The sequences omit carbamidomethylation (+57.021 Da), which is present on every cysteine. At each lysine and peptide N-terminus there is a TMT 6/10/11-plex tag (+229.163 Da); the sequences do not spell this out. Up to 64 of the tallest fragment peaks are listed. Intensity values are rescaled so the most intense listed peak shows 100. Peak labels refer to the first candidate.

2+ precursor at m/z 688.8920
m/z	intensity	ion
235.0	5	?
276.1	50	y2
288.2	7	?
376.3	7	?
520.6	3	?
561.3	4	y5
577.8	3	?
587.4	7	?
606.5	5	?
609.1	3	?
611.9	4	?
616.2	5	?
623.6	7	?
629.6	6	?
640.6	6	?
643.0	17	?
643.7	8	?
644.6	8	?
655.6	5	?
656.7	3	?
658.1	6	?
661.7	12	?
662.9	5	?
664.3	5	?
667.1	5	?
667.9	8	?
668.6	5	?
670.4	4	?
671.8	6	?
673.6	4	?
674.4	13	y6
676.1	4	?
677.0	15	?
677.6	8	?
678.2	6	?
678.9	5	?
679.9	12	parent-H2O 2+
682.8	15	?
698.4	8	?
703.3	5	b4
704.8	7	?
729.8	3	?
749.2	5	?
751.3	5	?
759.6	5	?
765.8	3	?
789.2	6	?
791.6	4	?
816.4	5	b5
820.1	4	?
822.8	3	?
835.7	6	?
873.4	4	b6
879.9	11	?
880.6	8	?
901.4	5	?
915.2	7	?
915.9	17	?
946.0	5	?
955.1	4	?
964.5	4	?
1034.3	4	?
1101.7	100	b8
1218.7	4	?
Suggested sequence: LLCSLGIDTR, probability 0.95
Calculated mass: 1375.7696 Da | Error: -0.1 ppm | Bonds covered: 4 of 9 | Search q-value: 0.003 | Protein's organism: Mus musculus | Observed mass: 1375.769 Da | Order not shown by the fragments: L1-S4, I7-D8, T9-R10

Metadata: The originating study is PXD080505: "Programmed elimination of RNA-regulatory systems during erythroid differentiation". Species in the dataset: Homo sapiens and Mus musculus. Sample conditions: material: sorted blood reticulocytes; method: TMT multiplexed, SPS-MS3 with FAIMS; fraction: BPRP fraction 05. Digestion enzyme: trypsin. Tandem mass spectra were obtained by CID. Low-resolution MS/MS; allow 0.5 m/z on fragment masses.